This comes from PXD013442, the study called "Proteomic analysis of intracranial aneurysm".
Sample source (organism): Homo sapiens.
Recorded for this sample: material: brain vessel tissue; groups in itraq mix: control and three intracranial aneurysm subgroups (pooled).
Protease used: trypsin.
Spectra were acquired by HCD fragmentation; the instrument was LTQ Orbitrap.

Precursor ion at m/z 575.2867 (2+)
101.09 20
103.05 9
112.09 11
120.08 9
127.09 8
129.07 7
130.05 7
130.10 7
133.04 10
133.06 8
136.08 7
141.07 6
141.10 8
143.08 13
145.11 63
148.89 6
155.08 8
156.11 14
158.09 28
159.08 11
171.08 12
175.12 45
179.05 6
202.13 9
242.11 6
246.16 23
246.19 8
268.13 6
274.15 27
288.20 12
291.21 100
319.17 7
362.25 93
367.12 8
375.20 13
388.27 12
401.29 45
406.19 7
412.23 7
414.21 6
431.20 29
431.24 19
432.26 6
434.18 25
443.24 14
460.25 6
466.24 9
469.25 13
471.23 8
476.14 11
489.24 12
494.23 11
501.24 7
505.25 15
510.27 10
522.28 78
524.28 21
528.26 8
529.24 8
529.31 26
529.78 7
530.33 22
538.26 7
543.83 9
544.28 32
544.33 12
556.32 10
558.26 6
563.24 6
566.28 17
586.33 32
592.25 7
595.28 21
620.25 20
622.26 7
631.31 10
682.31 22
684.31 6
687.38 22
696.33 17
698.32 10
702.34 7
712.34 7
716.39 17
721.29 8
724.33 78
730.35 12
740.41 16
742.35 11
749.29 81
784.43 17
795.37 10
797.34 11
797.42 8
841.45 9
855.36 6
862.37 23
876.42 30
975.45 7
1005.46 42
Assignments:
  175.12 y1+
  288.20 y2+
  401.29 y3+
  530.33 y4+
  716.39 y5+
  876.42 y6+
  274.15 b1+
  434.18 b2+
  620.25 b3+
  749.29 b4+
  862.37 b5+
  975.45 b6+
  158.09 y1-NH3+
  246.16 a1+
  406.19 a2+
  592.25 a3+
  721.29 a4+
  566.28 precursor-H2O++
  476.14 internal-C(+57.02)E(+57.02)E
  112.09 imm(R-NH3)
  133.04 imm(C(cam))
  145.11 whole tag
Peptide matches:
#1 (+144.10)-EC(+57.02)E(+57.02)EIIR, probability 90%
Modified residues: an iTRAQ 4-plex tag on the N-terminus, carbamidomethylation on C2 and carbamidomethylation on E3 | Elemental formula: C44[13C]3H80N13[15N]O17S | Theoretical neutral mass: 1148.5618 Da | Precursor mass error: -2.5 ppm | Matched intensity: 31% | Organism: Homo sapiens | Neutral mass: 1148.559 Da | Order not fixed by the main ion series: none